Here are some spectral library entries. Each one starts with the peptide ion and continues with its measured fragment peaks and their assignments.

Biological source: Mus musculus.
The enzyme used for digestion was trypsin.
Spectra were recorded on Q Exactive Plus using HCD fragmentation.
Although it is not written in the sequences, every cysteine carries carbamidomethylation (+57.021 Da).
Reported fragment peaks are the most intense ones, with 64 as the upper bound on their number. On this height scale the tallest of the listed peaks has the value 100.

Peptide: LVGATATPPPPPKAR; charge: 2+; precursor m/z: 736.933
113.4306 (int. 5); 129.1022 (int. 18); 130.3504 (int. 6); 146.9357 (int. 5); 175.1191 (int. 14) (y1);
185.1659 (int. 6) (a2); 194.9850 (int. 5); 195.2269 (int. 5); 199.5436 (int. 6); 219.3815 (int. 5);
221.8247 (int. 6); 244.5995 (int. 6); 246.2616 (int. 6); 253.6318 (int. 9); 270.1809 (int. 8) (b3);
303.2145 (int. 9); 381.7351 (int. 7) (y7++); 427.1765 (int. 6); 430.2601 (int. 17) (y8++); 515.2870 (int. 6);
525.3033 (int. 7); 578.3344 (int. 8); 596.3387 (int. 6) (b7-H2O); 618.3976 (int. 6); 629.3276 (int. 11);
664.3452 (int. 7); 665.4056 (int. 12) (y6); 672.8499 (int. 30); 696.3198 (int. 8); 727.8905 (int. 14);
728.8734 (int. 7); 730.7145 (int. 7); 762.4561 (int. 13) (y7); 763.4692 (int. 8); 859.5115 (int. 100) (y8);
960.5519 (int. 16) (y9); 961.5417 (int. 6); 1031.5898 (int. 10) (y10); 1133.6279 (int. 10); 1170.5662 (int. 11);
1260.6880 (int. 8) (y13); 1320.2902 (int. 6)
Assignment confidence: 99%

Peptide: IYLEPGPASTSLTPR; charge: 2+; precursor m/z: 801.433
120.0804 (int. 5); 126.0547 (int. 3); 129.1015 (int. 9); 136.0757 (int. 26) (imm(Y)); 143.1173 (int. 3);
147.1121 (int. 3); 155.0810 (int. 5) (PG internal); 169.1335 (int. 2); 175.1181 (int. 6) (y1); 185.0914 (int. 2);
213.0864 (int. 2); 215.1387 (int. 4) (LT internal); 226.1190 (int. 3) (GPA internal); 228.1339 (int. 3); 234.7686 (int. 2);
243.1337 (int. 12) (LE internal); 249.1593 (int. 39) (a2); 272.1730 (int. 11) (y2); 277.1542 (int. 71) (b2); 283.1402 (int. 2);
295.1805 (int. 2); 300.1704 (int. 5); 303.1764 (int. 2); 323.1699 (int. 5) (PGPA internal); 373.2193 (int. 4) (y3);
390.2387 (int. 18) (b3); 406.2000 (int. 9) (YLE internal); 422.2390 (int. 2); 433.2169 (int. 3); 447.2440 (int. 3);
465.2563 (int. 14) (y9++); 491.2839 (int. 4) (a4); 493.7688 (int. 2) (y10++); 519.2794 (int. 3) (b4); 542.2934 (int. 28) (y11++);
553.2668 (int. 2); 573.3375 (int. 4) (y5); 592.8246 (int. 3); 602.3414 (int. 3); 607.7164 (int. 2);
644.3397 (int. 5); 674.3851 (int. 6) (y6); 676.3648 (int. 2); 714.3954 (int. 2); 725.8906 (int. 4);
743.3716 (int. 3); 761.4147 (int. 9) (y7); 762.4285 (int. 5); 813.4617 (int. 4); 832.4559 (int. 3) (y8);
833.4512 (int. 3); 928.4868 (int. 4) (b9); 929.5053 (int. 9) (y9); 930.4966 (int. 4); 986.5301 (int. 11) (y10);
987.5208 (int. 3); 1029.9889 (int. 3); 1039.5570 (int. 3); 1056.5514 (int. 3); 1066.5525 (int. 4) (y11-NH3);
1083.5771 (int. 100) (y11); 1194.5997 (int. 3) (y12-H2O); 1212.6128 (int. 12) (y12); 1325.7003 (int. 6) (y13)
Assignment confidence: 99%

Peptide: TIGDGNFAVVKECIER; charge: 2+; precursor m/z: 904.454
129.1016 (int. 7); 171.1120 (int. 6) (IG internal); 173.1278 (int. 9); 175.1184 (int. 29) (y1); 183.1119 (int. 6);
187.1438 (int. 100) (a2); 199.1075 (int. 7); 201.1222 (int. 8); 214.1546 (int. 65); 215.1382 (int. 21) (b2);
227.1014 (int. 6); 242.1491 (int. 34); 268.1640 (int. 7); 272.1604 (int. 8) (b3); 282.1807 (int. 8);
304.1612 (int. 7) (y2); 308.1605 (int. 6); 319.1409 (int. 9) (GNF internal); 325.1864 (int. 86); 325.2248 (int. 6);
343.1959 (int. 21); 373.1508 (int. 6); 376.2206 (int. 6); 390.1755 (int. 6) (GNFA internal); 424.2555 (int. 18);
491.1895 (int. 11); 541.2299 (int. 10) (b6-NH3); 559.2512 (int. 6); 577.2744 (int. 25) (y4); 625.8315 (int. 11) (y10++);
630.3176 (int. 10); 630.8173 (int. 10); 676.3424 (int. 10); 687.3038 (int. 8) (b7-H2O); 688.3042 (int. 10);
706.3162 (int. 36) (y5); 711.3615 (int. 24) (y12++); 741.3353 (int. 7); 758.3531 (int. 12) (b8-H2O); 769.3781 (int. 8);
797.3862 (int. 50) (y14++); 834.4129 (int. 53) (y6); 858.4025 (int. 7) (b9-NH3); 895.4445 (int. 7) (p-H2O++); 895.9488 (int. 17);
920.4438 (int. 6); 933.4804 (int. 84) (y7); 1032.5502 (int. 57) (y8); 1042.4840 (int. 13); 1071.1569 (int. 7);
1071.4951 (int. 13); 1103.5842 (int. 68) (y9); 1250.6556 (int. 31) (y10); 1258.6118 (int. 13); 1259.6251 (int. 56);
1269.0668 (int. 9); 1358.6952 (int. 8); 1364.7177 (int. 8); 1421.7216 (int. 19) (y12); 1459.7389 (int. 6);
1460.7407 (int. 7); 1576.7640 (int. 6); 1593.7668 (int. 44) (y14); 1595.7534 (int. 9)
Assignment confidence: 99%